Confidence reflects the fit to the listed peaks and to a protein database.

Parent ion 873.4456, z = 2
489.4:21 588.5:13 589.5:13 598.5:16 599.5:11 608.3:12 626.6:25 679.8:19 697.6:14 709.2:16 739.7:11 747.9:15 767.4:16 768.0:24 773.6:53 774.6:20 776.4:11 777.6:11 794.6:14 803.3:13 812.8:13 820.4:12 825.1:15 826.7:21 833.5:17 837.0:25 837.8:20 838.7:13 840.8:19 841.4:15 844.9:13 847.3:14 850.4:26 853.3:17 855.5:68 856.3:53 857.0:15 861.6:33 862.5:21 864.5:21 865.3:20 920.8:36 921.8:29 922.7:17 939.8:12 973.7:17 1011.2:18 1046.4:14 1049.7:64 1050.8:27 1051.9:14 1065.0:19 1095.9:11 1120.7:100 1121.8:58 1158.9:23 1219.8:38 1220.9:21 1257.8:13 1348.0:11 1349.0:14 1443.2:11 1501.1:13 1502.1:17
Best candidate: LVGEGAVAEFGQVQDAR (0.99)
Calculated mass: 1744.8744 Da | Precursor mass error: +1.3 ppm | Matched intensity: 44% | Cleavages seen: 9 of 16 | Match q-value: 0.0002 | Neutral mass: 1744.877 Da | Order taken from the database: L1-E4, G5-A6, G11-Q12, Q14-D15, A16-R17
Peaks accounted for:
| m/z | ion |
|---|---|
| 489.4 | y4 |
| 588.5 | y5 |
| 598.5 | a7 |
| 626.6 | b7 |
| 697.6 | b8 |
| 773.6 | y7 |
| 774.6 | y7 isotope |
| 826.7 | b9 |
| 864.5 | p-H2O 2+ |
| 920.8 | y8 |
| 973.7 | b10 |
| 1049.7 | y9 |
| 1050.8 | y9 isotope |
| 1120.7 | y10 |
| 1121.8 | y10 isotope |
| 1158.9 | b12 |
| 1219.8 | y11 |
| 1220.9 | y11 isotope |
| 1257.8 | b13 |
| 1348.0 | y13 |
| 1501.1 | b15 |

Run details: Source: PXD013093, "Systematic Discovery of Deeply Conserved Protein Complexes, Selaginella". Derived from Selaginella moellendorffii. Sample conditions: run type: fraction series; material: green tissue; extract: native protein extract, size exclusion chromatography; fraction: SEC fraction 03. enzyme=trypsin. What were the spectra measured on? Orbitrap Fusion Lumos. Low-resolution MS/MS; allow 0.5 m/z on fragment masses.